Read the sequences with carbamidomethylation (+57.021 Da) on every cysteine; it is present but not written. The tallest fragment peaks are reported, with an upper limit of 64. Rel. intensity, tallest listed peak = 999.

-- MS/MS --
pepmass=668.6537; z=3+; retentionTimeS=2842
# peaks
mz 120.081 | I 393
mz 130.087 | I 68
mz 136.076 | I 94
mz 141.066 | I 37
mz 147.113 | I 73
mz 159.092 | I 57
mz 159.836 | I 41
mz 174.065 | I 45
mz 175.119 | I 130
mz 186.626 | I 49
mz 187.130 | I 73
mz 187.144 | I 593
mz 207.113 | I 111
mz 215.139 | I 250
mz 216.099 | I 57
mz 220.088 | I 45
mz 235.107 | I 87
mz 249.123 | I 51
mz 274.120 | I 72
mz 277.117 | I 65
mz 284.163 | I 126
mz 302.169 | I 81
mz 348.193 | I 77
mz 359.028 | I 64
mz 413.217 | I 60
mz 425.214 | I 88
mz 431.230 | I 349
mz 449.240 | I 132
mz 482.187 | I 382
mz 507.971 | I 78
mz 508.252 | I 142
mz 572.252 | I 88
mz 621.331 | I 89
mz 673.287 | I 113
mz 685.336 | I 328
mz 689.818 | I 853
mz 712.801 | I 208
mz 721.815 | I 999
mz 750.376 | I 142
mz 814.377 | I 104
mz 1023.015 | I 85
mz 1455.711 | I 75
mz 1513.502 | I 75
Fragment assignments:
175.119 → y1
425.214 → y3
572.252 → y4
685.336 → y5
814.377 → y6
673.287 → y11^2
721.815 → y12^2
215.139 → b2
302.169 → b3
449.240 → b4
508.252 → y4-CH4SO
750.376 → y6-CH4SO
689.818 → y12-CH4SO^2
284.163 → b3-H2O
431.230 → b4-H2O
187.144 → a2
207.113 → internal-SF-CO
235.107 → internal-SF
249.123 → internal-FE-CO
277.117 → internal-FE
348.193 → internal-ISF
482.187 → internal-PPDGD
120.081 → immonium F
136.076 → immonium Y
ID: TISFIPPDGDFELM(ox)SYR
Probability correct: 99%
Alternatives: -
Modifications: oxidation on M14
Formula: C91H134N20O29S
Calculated mass: 2002.9346 Da
Mass error: +2.3 ppm
Backbone bonds with an ion: 10 of 16
Neutral mass: 2002.939 Da
Stretches of unproven order: T1-I2, P7-F11, S15-Y16

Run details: The sample originates from Homo sapiens. The proteins were cleaved with trypsin. Fragmentation used: HCD.